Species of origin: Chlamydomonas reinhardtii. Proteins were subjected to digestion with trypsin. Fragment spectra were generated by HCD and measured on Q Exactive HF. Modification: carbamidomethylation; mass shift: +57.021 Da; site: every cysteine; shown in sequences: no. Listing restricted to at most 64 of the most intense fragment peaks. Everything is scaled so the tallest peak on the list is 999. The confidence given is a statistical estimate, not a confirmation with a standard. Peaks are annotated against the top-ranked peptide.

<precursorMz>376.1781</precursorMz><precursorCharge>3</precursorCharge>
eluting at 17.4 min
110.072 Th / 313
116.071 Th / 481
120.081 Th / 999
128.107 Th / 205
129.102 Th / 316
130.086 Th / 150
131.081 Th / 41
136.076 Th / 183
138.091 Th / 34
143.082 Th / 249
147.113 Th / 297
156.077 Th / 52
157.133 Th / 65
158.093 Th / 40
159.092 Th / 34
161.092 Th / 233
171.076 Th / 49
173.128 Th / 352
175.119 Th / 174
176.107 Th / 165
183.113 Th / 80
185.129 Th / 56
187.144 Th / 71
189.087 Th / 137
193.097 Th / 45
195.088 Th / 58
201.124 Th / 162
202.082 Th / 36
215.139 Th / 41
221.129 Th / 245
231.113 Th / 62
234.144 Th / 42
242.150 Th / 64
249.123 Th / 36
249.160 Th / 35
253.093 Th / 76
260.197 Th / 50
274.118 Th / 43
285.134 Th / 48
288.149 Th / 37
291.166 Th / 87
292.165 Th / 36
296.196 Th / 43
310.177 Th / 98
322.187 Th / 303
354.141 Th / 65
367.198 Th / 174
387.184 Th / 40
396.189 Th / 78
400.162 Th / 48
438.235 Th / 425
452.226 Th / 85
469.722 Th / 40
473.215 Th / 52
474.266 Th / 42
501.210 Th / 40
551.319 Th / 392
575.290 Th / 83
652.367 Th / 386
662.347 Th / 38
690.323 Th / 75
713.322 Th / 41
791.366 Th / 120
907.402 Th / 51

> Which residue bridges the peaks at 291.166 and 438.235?
They sit 147.069 apart, and that matches phenylalanine (F) (residue mass 147.068).

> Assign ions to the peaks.
147.113 (y1 +K); 234.144 (y2 +S); 291.166 (y3 +G); 438.235 (y4 +F); 575.290 (y5 +H); 288.149 (y5 2+); 690.323 (y6 +D); 791.366 (y7 +T); 396.189 (y7 2+); 469.722 (y8 2+ +F); 189.087 (b2 +ST); 129.102 (y1-H2O); 130.086 (y1-NH3); 387.184 (y7-H2O 2+); 171.076 (b2-H2O); 161.092 (a2); 354.141 (internal TDH); 400.162 (internal DHF); 501.210 (internal FTDH); 110.072 (H immonium); 120.081 (F immonium)

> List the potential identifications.
STFTDHFGSK
ID confidence: 0.99
Alternative assignments: -

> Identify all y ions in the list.
y1, y2, y3, y4, y5, y6, y7 and y8.